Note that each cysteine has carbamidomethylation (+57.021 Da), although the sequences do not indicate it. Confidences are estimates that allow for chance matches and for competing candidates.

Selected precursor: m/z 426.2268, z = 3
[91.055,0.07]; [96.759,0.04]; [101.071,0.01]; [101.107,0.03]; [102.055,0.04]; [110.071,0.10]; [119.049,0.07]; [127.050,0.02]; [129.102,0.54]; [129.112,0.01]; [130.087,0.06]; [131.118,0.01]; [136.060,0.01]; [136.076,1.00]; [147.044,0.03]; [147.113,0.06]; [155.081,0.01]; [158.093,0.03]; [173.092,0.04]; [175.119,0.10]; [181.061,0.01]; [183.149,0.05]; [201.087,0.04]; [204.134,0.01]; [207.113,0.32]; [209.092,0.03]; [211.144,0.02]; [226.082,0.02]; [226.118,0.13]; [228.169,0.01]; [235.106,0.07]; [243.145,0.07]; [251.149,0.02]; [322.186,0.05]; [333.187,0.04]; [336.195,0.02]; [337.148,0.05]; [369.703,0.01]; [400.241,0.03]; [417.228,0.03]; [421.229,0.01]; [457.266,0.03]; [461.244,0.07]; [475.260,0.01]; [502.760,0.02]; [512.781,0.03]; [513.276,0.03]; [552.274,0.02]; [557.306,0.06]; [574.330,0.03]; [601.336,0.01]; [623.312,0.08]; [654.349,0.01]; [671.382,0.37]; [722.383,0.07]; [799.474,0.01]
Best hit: YAENKPLQSAR
Estimated confidence: 99%
Theoretical neutral mass: 1275.6571 Da | Backbone bonds with an ion: 9 of 10 | Source protein: Adenosylhomocysteinase (TRIADDRAFT_24527, B3RUN3)
What each peak is:
immonium Y: 136.076
y6: 671.382
a2: 207.113
y1: 175.119
b2: 235.106
y4: 461.244
NK internal: 243.145
y10++: 557.306
PL-CO internal: 183.149
AE internal: 201.087
y3: 333.187
AE-CO internal: 173.092
immonium E: 102.055
y8++: 457.266
y9-H2O++: 512.781
y9-NH3++: 513.276
y1-NH3: 158.093
y7++: 400.241
immonium K: 101.107
y5: 574.330
y6++: 336.195
PL internal: 211.144
immonium R: 129.112
y7: 799.474
y6-NH3: 654.349
immonium Q: 101.071

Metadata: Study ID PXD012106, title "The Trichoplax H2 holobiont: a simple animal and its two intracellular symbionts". Species sampled: Trichoplax sp. H2. Sample details: material: whole animals. The peptides result from digestion with trypsin. The mass spectrometer used was Q Exactive, with HCD as the fragmentation method.